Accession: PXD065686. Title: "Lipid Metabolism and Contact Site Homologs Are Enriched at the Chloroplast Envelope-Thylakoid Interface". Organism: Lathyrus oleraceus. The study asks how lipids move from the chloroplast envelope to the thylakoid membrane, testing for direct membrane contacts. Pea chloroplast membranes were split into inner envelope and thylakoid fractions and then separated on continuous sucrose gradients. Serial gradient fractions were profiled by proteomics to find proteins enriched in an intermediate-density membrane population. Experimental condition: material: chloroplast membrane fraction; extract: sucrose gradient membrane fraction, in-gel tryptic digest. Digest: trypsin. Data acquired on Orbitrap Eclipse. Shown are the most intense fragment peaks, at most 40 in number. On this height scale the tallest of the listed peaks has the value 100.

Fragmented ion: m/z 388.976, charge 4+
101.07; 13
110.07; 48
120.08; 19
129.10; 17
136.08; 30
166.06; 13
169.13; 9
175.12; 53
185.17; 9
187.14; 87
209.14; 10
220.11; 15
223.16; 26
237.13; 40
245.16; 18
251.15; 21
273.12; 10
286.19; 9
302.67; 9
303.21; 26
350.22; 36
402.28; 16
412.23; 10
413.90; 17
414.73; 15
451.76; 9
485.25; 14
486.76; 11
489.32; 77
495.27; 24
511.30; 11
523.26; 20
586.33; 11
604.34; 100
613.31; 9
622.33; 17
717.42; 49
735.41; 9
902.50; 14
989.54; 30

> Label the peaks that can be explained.
175.12: y1+ +R | 303.21: y2+ +K | 402.28: y3+ +V | 489.32: y4+ +S | 245.16: y4++ | 604.34: y5+ +D | 302.67: y5++ | 717.42: y6+ +L | 902.50: y8+ +GQ | 451.76: y8++ | 989.54: y9+ +S | 495.27: y9++ | 413.90: y11+++ +HI | 286.19: y2-NH3+ | 586.33: y5-H2O+ | 414.73: y7-NH3++ | 486.76: y9-NH3++ | 187.14: a2+ | 209.14: int VH-CO | 223.16: int HI-CO | 237.13: int VH | 251.15: int HI | 273.12: int SGQ | 350.22: int LVH | 101.07: imm Q | 110.07: imm H

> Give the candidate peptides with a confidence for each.
TLVHISGQLDSVKR [99%]

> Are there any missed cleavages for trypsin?
After K13; 1 in total.

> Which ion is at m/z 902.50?
m/z 902.50, ion y8+, the last 8 residues (GQLDSVKR), charge 1+.

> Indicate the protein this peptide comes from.
Long chain acyl-CoA synthetase 9 (KIW84_061175, A0A9D5A3T3, Pisum sativum), residues 190 to 203.